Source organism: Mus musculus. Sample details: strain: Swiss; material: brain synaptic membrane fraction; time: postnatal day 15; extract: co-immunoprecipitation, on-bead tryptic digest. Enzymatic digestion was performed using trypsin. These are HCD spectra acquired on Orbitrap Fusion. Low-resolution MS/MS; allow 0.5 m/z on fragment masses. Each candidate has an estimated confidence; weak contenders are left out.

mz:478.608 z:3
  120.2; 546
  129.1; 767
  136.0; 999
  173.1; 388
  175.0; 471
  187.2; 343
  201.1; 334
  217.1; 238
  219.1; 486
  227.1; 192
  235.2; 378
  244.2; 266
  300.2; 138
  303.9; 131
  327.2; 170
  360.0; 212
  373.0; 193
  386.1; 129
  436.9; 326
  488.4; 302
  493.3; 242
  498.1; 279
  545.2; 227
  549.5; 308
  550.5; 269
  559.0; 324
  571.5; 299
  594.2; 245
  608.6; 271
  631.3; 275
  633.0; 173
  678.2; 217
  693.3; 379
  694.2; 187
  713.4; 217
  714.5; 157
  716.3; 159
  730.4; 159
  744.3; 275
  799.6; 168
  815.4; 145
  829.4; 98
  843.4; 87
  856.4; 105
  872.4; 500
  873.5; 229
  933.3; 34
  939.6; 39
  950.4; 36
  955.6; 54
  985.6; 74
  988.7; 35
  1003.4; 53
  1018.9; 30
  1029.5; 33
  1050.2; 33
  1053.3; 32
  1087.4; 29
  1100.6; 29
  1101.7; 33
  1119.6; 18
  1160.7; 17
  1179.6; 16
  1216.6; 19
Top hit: VFSDIGAIQSLKR
Estimated probability: 99%
Modifications: none; Elemental formula: C64H108N18O19; Bonds covered: 8 of 12; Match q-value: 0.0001; Residues the ladder does not order: V1-F2, Q9-K12
Matched peaks:
175.0 y1
631.3 y5
744.3 y6
373.0 y6^2
815.4 y7
872.4 y8
436.9 y8^2
985.6 y9
493.3 y9^2
1100.6 y10
594.2 y11^2
219.1 a2
120.2 Imm-F
873.5 y8 M+1